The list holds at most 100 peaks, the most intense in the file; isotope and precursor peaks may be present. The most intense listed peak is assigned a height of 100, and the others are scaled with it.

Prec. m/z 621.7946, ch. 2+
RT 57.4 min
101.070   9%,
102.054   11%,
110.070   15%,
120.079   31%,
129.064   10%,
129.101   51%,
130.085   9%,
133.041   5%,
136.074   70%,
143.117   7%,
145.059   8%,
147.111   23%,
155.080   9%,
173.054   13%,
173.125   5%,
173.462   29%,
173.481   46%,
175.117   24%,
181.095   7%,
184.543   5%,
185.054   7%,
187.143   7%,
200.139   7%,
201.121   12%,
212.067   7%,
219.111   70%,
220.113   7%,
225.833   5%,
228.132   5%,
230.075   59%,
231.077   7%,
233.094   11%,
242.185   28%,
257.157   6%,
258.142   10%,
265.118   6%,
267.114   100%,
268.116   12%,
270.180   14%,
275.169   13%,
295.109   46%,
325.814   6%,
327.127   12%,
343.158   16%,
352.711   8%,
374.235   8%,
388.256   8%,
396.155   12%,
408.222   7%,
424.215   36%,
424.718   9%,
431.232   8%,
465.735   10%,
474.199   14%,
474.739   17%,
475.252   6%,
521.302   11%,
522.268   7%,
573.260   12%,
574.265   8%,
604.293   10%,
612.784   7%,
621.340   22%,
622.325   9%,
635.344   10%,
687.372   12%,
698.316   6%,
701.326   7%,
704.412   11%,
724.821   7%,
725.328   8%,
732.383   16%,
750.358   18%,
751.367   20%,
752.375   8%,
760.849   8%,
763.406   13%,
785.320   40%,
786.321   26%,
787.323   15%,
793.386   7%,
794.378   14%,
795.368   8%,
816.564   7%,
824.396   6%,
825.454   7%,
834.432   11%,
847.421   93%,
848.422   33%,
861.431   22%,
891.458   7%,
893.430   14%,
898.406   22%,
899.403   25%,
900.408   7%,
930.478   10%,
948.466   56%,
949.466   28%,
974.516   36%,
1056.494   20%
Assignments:
ion	m/z
Imm-Q	101.070
Imm-F	120.079
y_1-H2O	129.101
y_1-NH3	130.085
Imm-Y	136.074
y_1	147.111
y_2-H2O	257.157
y_2-NH3	258.142
a_2	267.114
a_2 13C	268.116
y_2	275.169
b_2	295.109
int(PND)	327.127
y_3	374.235
b_3	396.155
y_7^2	424.215
y_7^2 13C	424.718
y_8-H2O^2	465.735
y_8^2	474.739
y_4	521.302
int(PNDFV)	573.260
int(PNDFV) 13C	574.265
prec-H2O^2	612.784
y_7	847.421
y_7 13C	848.422
y_8	948.466
y_8 13C	949.466
Peptide call: YMTPNDFVQK
How sure: very high
Calculated monoisotopic mass: 1241.5751 Da
Mass error: -0.3 ppm
Share of listed intensity explained: 42%
Backbone bonds with an ion: 6 of 9
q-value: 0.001
Precursor neutral mass: 1241.575 Da
Residues the ladder does not order: Y1-M2, P4-D6

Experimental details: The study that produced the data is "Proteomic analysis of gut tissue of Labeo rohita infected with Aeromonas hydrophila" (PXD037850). Organism of origin: Labeo rohita. Experimental condition: material: intestine tissue; treatment: vehicle (PBS injection); time: 48 hours post infection. Digestion enzyme: trypsin. Instrument: Orbitrap Fusion; fragmentation: HCD.